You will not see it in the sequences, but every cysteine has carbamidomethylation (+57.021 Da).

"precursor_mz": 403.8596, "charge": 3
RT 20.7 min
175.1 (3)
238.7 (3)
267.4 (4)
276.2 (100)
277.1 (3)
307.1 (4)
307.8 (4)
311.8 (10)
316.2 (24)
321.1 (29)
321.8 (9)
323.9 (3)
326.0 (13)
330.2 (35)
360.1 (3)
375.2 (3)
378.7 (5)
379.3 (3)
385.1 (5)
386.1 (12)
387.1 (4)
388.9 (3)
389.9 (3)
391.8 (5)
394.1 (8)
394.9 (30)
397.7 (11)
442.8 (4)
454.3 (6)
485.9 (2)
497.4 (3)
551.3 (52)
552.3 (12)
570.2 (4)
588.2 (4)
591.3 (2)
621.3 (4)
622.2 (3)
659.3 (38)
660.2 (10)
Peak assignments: y5++ = 276.2; y6++ = 311.8; b6-H2O++ = 321.1; b6++ = 330.2; b7++ = 378.7; precursor-H2O+++ = 397.7; b8++ = 442.8; y4 = 454.3; y9++ = 497.4; y5 = 551.3; y5 13C = 552.3; b5-H2O = 570.2; b5 = 588.2; b6 = 659.3; b6 13C = 660.2
Putative peptide: SEHYAAPQLHG (prob. 99%)
PTMs: none
Chemical formula: C53H76N16O17
Calculated monoisotopic mass: 1208.5574 Da
Error: -0.4 ppm
Bonds covered: 5 of 10
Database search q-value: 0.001
Precursor neutral mass: 1208.557 Da
Residues the ladder does not order: S1-E2, H3-A5, L9-G11

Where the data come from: Conditions of this sample: run type: standard; material: synthetic tryptic peptide pool. Tandem mass spectra were obtained on Orbitrap Fusion ETD by means of CID fragmentation. Low-resolution MS/MS; allow 0.5 m/z on fragment masses. Source: synthetic peptides.